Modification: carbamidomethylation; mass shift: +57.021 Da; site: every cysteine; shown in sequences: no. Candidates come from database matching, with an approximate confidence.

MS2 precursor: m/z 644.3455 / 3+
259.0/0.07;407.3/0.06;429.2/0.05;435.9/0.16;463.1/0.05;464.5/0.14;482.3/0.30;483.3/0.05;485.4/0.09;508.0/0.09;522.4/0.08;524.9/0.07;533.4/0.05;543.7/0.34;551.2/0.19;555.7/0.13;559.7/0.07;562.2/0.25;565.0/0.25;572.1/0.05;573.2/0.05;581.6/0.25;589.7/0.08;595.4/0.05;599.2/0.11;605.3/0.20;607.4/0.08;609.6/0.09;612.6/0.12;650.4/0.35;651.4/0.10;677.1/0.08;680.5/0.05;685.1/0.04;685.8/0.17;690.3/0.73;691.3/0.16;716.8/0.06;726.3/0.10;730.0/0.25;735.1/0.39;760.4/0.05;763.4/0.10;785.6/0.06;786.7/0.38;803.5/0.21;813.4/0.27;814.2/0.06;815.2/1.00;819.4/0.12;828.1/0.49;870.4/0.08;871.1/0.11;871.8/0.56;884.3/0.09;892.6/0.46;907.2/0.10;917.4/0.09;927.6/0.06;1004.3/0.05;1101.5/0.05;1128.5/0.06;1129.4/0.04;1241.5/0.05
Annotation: {"463.1": "y4", "562.2": "y5", "690.3": "y6", "803.5": "y7", "917.4": "y8", "1004.3": "y9", "559.7": "y11^2+", "482.3": "b4", "650.4": "b6", "813.4": "b7", "407.3": "b7^2+", "870.4": "b8", "435.9": "b8^2+", "927.6": "b9", "464.5": "b9^2+", "508.0": "b10^2+", "1128.5": "b11", "565.0": "b11^2+", "1241.5": "b12", "685.8": "b13^2+", "735.1": "b14^2+", "763.4": "b15^2+", "828.1": "b16^2+", "892.6": "b17^2+", "259.0": "y2-H2O", "522.4": "y10-H2O^2+", "1101.5": "y11-NH3", "555.7": "b11-H2O^2+", "677.1": "y13^2+ or b13-NH3^2+", "819.4": "b16-NH3^2+ or b16-H2O^2+", "483.3": "b4 iso1", "651.4": "b6 iso1", "691.3": "y6 iso1", "1129.4": "b11 iso1"}
Candidate sequences:
* RVLLPAYGGSNIKVGEEE	99%
Modified residues: none
Matched intensity: 55%
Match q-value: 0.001
Protein's organism: Schizosaccharomyces pombe
Neutral mass: 1930.015 Da

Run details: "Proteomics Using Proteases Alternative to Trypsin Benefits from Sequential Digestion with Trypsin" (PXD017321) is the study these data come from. organism=Schizosaccharomyces pombe OY26. Experimental condition: strain: oy26; material: whole cell lysate; extract: in-gel digest with GluC. For digestion, Glu-C was used. For these measurements the instrument was LTQ Orbitrap Elite and fragmentation was done by CID. Low-resolution MS/MS; allow 0.5 m/z on fragment masses.